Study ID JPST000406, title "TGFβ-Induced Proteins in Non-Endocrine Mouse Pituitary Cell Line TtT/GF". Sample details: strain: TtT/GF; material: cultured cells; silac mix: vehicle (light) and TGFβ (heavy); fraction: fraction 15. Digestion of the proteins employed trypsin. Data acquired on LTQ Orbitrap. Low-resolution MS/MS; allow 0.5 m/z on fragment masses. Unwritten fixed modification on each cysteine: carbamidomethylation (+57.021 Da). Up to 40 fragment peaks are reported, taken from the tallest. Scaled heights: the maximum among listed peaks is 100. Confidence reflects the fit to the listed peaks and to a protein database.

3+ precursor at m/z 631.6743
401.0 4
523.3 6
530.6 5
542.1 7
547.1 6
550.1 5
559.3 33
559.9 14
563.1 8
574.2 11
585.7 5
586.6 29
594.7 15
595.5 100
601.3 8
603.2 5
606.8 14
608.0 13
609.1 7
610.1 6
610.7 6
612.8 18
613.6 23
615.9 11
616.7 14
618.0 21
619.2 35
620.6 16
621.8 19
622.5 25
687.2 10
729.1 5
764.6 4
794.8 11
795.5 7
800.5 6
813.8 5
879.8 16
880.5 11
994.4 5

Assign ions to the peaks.
401.0 = y8++ | 574.2 = y6+ | 594.7 = b10-H2O++ | 687.2 = y7+ | 729.1 = b12++ | 764.6 = b13++ | 800.5 = y8+ | 879.8 = y16++ | 994.4 = b8+

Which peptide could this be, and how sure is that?
K[+6.0201]WDTCAPEVILHAVGGK[+6.0201]
Probability: 0.99

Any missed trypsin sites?
There are none.

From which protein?
3'(2'),5'-bisphosphate nucleotidase 1 (Bpnt1, Q9Z0S1), residues 245 to 261.

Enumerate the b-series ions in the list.
b8, b12 and b13.